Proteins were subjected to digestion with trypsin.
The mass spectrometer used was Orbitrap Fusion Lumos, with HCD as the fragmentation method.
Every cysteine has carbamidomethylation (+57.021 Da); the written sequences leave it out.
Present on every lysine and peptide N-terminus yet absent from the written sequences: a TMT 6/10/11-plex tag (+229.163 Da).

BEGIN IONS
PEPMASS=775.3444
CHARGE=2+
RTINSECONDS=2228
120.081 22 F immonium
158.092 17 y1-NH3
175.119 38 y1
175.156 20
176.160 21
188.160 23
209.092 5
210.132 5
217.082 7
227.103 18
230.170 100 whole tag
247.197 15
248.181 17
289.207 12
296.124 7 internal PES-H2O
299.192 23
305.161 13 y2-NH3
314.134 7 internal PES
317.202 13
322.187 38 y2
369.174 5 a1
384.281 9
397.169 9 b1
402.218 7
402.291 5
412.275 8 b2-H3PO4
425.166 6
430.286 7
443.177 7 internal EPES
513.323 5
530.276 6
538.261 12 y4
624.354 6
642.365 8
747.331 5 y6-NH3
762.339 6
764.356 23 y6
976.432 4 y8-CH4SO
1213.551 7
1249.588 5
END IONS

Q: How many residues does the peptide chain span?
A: 10 residues.

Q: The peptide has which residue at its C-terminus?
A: R, that is, arginine.

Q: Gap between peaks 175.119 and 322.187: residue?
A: With a residue mass of 147.068, phenylalanine (F) matches the gap of 147.068.

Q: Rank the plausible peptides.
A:
1) S(+79.97)LM(+15.99)EPESEFR 0.99

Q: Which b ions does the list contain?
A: b1.

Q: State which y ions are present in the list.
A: y1, y2, y4 and y6.

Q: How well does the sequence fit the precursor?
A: By calculation the m/z is 775.3440, which means an error of +0.5 ppm.